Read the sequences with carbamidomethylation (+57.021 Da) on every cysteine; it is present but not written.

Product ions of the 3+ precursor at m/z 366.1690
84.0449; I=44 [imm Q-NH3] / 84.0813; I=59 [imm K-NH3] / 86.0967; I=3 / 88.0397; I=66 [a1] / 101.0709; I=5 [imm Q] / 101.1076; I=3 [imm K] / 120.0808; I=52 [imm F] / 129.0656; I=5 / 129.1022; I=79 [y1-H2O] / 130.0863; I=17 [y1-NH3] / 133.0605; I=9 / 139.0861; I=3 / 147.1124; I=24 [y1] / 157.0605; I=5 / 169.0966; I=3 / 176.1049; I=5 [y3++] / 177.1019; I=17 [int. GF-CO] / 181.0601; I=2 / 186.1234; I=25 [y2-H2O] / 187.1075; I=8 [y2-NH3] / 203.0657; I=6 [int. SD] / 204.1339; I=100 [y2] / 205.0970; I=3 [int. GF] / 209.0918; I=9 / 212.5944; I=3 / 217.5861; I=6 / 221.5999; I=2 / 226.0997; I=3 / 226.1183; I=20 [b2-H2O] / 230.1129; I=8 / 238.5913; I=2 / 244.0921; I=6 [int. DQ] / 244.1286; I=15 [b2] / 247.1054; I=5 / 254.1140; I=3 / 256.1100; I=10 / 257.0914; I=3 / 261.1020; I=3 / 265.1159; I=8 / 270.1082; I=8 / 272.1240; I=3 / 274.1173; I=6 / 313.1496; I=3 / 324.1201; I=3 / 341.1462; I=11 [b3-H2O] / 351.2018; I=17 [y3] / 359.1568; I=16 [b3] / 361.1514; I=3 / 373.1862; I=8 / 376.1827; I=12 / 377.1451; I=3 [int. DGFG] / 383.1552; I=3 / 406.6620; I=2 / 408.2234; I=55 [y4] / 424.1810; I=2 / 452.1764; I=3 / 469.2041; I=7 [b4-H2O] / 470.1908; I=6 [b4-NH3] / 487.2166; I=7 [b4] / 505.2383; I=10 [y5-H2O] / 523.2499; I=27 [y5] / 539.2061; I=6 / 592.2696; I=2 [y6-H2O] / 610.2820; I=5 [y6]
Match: DKDQSDGFGK, 99%
Mods: none
Calculated mass: 1095.4833 Da
Backbone bonds with an ion: 8 of 9
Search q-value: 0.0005
Protein match: Scinderin (Scin, Q60604)
Order not shown by the fragments: D1-K2

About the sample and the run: Biological source: Mus musculus. Recorded for this sample: strain: Pkd1 flox/flox; Pax8rtTA; TetOCre; material: primary kidney cell culture; extract: anti-Anks3 immunoprecipitate, 75 kDa gel band. Digestion protease: trypsin. Measurements were performed with Q Exactive Plus as the instrument.